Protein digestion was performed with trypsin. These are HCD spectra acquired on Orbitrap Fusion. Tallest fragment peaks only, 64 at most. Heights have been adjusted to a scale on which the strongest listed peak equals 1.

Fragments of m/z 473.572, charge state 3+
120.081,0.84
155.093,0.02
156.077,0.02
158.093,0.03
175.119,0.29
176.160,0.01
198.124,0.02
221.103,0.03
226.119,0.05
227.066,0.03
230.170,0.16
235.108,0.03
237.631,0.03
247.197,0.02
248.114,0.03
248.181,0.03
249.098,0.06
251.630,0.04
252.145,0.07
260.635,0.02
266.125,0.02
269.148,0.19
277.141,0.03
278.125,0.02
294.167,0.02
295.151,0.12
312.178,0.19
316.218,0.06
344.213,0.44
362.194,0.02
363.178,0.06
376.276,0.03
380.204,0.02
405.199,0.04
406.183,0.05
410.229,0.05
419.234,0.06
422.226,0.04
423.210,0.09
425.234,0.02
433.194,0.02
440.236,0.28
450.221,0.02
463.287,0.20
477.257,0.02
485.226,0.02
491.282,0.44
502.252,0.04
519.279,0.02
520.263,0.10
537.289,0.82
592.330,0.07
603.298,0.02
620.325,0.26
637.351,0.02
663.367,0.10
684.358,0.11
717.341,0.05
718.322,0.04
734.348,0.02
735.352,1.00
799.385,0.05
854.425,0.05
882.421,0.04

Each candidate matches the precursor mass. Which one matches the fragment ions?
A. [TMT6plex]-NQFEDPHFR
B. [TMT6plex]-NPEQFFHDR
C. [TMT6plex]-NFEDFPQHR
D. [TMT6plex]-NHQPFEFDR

It's C: [TMT6plex]-NFEDFPQHR. Matched b and y ions stand at 2 for A, 2 for B, 12 for C and 2 for D.

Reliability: 99%
Matched peaks: 120.081: immonium F, 158.093: y1-17, 175.119: y1, 198.124: internal-PQ-28, 226.119: internal-PQ, 230.170: cleaved tag, 260.635: y4-17^2+, 266.125: internal-QH, 269.148: y4^2+, 294.167: y2-18, 295.151: y2-17, 312.178: y2, 316.218: a1, 344.213: b1, 363.178: internal-PQH, 422.226: y3-18, 423.210: y3-17, 440.236: y3, 463.287: a2, 491.282: b2, 519.279: y4-18, 520.263: y4-17, 537.289: y4, 592.330: a3, 603.298: b3-17, 620.325: b3, 684.358: y5, 717.341: b4-18, 718.322: b4-17, 735.352: b4, 799.385: y6, 854.425: a5, 882.421: b5